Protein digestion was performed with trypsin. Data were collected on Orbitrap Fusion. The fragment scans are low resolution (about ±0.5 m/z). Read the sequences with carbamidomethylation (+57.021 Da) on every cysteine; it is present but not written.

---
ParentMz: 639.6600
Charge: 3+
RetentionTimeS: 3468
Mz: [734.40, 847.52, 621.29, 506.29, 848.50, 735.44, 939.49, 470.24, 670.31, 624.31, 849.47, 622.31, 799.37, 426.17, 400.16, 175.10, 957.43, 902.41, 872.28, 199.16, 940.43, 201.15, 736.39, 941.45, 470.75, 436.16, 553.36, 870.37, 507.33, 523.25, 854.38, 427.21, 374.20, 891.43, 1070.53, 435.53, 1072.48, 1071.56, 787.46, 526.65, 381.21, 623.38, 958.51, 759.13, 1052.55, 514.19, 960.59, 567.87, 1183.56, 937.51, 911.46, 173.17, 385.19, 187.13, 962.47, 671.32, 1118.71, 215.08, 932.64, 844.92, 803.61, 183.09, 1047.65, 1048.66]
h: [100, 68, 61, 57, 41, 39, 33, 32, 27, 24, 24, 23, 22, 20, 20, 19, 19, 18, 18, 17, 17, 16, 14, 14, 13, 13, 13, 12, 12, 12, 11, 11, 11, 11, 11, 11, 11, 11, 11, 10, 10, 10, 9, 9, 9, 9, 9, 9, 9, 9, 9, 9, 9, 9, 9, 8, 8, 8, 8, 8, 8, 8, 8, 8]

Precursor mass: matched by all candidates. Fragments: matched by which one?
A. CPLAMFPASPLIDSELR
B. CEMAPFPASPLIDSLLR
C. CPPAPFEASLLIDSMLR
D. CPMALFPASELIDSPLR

(C)
Count the b and y ions that match: 2 for A, 4 for B, 17 for C and 2 for D.

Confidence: 0.99
Ions assigned: 175.10 -> y1 | 506.29 -> y4 | 621.29 -> y5 | 734.40 -> y6 | 847.52 -> y7 | 960.59 -> y8 | 1047.65 -> y9 | 1118.71 -> y10 | 624.31 -> y11 2+ | 426.17 -> b4 | 523.25 -> b5 | 670.31 -> b6 | 799.37 -> b7 | 870.37 -> b8 | 436.16 -> b8 2+ | 957.43 -> b9 | 1070.53 -> b10 | 1183.56 -> b11 | 872.28 -> b16 2+ | 470.24 -> b9-H2O 2+ | 507.33 -> y4 M+1 | 622.31 -> y5 M+1 | 671.32 -> b6 M+1 | 735.44 -> y6 M+1 | 848.50 -> y7 M+1 | 958.51 -> b9 M+1